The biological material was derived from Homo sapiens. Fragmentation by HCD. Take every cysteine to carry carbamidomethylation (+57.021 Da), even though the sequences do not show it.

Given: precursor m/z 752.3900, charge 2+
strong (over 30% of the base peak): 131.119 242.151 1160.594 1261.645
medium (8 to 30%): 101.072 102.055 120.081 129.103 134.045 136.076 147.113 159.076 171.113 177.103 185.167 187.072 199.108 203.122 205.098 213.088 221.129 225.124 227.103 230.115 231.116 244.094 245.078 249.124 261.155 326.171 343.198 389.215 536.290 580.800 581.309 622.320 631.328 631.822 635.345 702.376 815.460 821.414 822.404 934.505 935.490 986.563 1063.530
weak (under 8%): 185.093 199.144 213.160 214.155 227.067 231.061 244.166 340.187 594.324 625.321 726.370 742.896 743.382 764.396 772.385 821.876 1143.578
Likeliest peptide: IQTPELGEVFQNK isolated at M+1 [strong]
Modified residues: none
Explained intensity: 64%
Protein match: Transport and Golgi organization protein 1 homolog (MIA3, Q5JRA6)
Location: 836-848
Observed mass: 1502.765 Da (M+1 peak)
Stretches of unproven order: I1-Q2
Interpreted peaks: immonium Q at 101.07 | immonium E at 102.06 | immonium F at 120.08 | y1-18 at 129.10 | y1 at 147.11 | internal GE-28 at 159.08 | internal LG at 171.11 | internal GE at 187.07 | internal TP at 199.11 | a2 at 214.16 | b2-17 at 225.12 | internal PE at 227.10 | internal QT at 230.12 | b2 at 242.15 | y2 at 261.16 | b3-17 at 326.17 | internal PEL at 340.19 | b3 at 343.20 | y3 at 389.22 | y4 at 536.29 | y10(2+) at 580.80 | y11-18(2+) at 622.32 | internal PELGEV at 625.32 | y11(2+) at 631.33 | y5 at 635.35 | precursor-18(2+) at 742.90 | precursor-17(2+) at 743.38 | y6 at 764.40 | y7 at 821.41 | y8 at 934.51 | y9 at 1063.53 | y10-17 at 1143.58 | y10 at 1160.59 | y11 at 1261.65